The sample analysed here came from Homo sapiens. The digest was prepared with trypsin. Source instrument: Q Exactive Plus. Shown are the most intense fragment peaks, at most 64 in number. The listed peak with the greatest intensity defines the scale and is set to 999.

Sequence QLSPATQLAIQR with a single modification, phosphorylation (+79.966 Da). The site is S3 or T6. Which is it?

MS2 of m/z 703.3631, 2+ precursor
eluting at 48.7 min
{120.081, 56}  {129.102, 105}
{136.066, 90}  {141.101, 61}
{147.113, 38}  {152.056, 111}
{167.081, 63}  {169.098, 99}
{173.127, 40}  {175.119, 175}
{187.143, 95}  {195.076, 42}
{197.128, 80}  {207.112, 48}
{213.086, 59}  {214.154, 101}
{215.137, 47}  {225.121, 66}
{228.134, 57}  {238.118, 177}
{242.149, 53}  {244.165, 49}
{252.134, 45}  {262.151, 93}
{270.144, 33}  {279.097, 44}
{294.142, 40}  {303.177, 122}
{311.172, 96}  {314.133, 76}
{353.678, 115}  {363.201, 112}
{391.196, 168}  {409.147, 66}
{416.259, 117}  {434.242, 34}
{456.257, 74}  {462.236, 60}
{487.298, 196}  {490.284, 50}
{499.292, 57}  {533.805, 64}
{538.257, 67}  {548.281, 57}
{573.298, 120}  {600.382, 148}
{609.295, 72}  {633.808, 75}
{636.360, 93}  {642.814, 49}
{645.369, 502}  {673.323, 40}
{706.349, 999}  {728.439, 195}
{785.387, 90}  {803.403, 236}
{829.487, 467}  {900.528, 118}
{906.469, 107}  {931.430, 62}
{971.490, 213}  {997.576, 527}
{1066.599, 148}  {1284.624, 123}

The evidence from y7 at 829.487, y8 at 900.528 and y9 at 997.576 fits S3 and not T6. The site of modification is S3; the peptide is QLS[Phospho]PATQLAIQR.

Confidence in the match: 99%
Marked peaks: y1 175.119, y2 303.177, y3 416.259, y4 487.298, y5 600.382, y6 728.439, y7 829.487, y8 900.528, y9 997.576, y9^2 499.292, b2 242.149, b3 409.147, y9-H2O^2 490.284, y10-H3PO4 1066.599, y10-H3PO4^2 533.805, b2-NH3 225.121, b3-H3PO4 311.172, a2 214.154, PAT-H2O internal 252.134, PAT internal 270.144